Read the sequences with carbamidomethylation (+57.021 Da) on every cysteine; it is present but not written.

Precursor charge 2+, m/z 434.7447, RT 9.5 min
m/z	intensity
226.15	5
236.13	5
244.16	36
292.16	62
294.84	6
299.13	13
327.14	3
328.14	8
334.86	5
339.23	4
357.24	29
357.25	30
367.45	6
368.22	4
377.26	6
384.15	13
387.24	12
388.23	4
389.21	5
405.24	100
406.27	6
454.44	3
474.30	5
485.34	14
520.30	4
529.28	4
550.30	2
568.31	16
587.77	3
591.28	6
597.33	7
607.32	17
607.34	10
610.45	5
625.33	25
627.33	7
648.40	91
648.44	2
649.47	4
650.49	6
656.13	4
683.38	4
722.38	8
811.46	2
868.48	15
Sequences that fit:
1. GYYKLPK [near certain]
Formula: C43H65N9O10 | Calculated mass: 867.4854 Da | Backbone bonds with an ion: 6 of 6 | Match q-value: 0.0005 | Order taken from the database: none
Peaks accounted for: 226.15 -> y2-H2O, 244.16 -> y2, 357.24 -> y3, 384.15 -> b3, 485.34 -> y4, 568.31 -> internal YYKL, 597.33 -> a5, 607.32 -> b5-H2O, 625.33 -> b5, 648.40 -> y5, 722.38 -> b6, 811.46 -> y6, 868.48 -> precursor

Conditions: Digest: trypsin.